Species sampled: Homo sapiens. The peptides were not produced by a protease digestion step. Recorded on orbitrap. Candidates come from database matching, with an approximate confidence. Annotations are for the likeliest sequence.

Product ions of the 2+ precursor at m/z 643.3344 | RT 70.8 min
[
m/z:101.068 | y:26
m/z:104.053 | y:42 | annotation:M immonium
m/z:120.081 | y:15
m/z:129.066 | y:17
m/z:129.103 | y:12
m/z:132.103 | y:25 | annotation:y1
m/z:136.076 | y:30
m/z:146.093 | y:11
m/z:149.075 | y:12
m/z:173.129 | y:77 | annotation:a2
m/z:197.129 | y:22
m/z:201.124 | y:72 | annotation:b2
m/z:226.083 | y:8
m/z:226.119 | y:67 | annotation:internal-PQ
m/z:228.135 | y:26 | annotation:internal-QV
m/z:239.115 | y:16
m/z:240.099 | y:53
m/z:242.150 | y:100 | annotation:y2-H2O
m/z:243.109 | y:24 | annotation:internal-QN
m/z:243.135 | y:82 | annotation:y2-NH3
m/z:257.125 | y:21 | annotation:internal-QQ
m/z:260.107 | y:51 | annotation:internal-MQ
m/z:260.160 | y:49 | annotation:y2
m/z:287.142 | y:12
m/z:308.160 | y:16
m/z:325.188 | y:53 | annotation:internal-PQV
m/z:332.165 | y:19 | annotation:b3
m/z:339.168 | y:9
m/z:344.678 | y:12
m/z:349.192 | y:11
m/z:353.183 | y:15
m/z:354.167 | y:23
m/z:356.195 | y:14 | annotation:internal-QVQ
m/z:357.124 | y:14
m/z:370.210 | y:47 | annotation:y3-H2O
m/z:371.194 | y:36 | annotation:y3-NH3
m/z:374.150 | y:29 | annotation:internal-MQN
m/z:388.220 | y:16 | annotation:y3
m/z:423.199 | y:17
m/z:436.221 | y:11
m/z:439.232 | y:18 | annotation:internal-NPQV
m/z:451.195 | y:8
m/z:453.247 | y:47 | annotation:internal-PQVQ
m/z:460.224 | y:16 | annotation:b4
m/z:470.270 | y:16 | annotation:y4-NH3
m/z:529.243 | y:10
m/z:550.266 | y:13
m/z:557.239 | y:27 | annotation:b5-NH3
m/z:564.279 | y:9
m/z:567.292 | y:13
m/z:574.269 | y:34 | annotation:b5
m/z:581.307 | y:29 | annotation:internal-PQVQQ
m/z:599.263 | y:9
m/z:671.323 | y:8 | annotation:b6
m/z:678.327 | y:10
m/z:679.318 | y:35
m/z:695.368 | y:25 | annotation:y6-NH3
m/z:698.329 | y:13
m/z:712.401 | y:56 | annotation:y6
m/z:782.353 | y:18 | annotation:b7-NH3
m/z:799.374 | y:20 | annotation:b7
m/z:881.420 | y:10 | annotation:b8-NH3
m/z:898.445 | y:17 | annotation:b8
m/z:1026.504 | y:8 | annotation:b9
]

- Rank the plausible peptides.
  SLMQNPQVQQL
Probability correct: 99%

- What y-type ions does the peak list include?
  y1, y2, y3 and y6.

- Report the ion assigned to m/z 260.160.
  You are looking at y2 at m/z 260.160, which corresponds to the last 2 residues (QL), charge 1+.

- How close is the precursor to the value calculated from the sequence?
  The theoretical m/z is 643.3321, which gives an error of +3.6 ppm.